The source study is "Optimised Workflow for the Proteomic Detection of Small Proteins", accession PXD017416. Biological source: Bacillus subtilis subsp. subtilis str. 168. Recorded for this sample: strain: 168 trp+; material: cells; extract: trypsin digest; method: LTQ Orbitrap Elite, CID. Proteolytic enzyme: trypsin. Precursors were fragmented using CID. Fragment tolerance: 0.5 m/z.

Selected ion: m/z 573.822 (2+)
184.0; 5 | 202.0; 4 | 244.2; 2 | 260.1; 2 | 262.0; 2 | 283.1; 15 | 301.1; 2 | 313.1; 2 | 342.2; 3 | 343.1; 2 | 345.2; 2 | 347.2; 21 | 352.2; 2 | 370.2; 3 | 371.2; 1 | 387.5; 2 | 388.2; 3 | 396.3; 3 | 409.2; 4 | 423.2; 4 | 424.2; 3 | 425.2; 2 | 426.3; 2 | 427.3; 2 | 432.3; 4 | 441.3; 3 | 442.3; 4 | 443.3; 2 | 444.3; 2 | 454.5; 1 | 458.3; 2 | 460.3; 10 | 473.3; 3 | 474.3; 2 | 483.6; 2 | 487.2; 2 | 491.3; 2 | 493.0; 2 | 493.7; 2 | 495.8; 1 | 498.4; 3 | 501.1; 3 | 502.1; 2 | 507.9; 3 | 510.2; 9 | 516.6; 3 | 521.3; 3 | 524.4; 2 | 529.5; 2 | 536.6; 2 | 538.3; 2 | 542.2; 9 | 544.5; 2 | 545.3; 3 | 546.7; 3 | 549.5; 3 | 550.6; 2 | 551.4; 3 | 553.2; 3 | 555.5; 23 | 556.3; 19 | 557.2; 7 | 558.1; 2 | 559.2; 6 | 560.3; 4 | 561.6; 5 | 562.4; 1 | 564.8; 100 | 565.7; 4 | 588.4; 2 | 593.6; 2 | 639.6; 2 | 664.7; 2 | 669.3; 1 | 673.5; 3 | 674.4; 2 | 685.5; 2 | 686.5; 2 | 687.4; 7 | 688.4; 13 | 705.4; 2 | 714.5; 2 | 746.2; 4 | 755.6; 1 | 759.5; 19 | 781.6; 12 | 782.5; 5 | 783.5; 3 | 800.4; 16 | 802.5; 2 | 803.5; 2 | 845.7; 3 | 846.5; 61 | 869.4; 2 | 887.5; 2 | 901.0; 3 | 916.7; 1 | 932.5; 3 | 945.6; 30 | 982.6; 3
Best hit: [+57.0215]-GSVSAEVISLK (confidence 0.55) / another sequence or form (confidence 0.45)
Precursor neutral mass: 1145.629 Da
What each peak is: 564.8 [p-H2O++], 846.5 [y(8)], 945.6 [y(9)], 347.2 [y(3)], 759.5 [y(7)], 800.4 [b(8)], 283.1 [b(3)-H2O], 688.4 [y(6)], 460.3 [y(4)], 687.4 [b(7)], 184.0 [b(2)-H2O], 982.6 [b(10)-H2O], 388.2 [b(4)], 370.2 [b(4)-H2O], 869.4 [b(9)-H2O], 887.5 [b(9)], 588.4 [b(6)]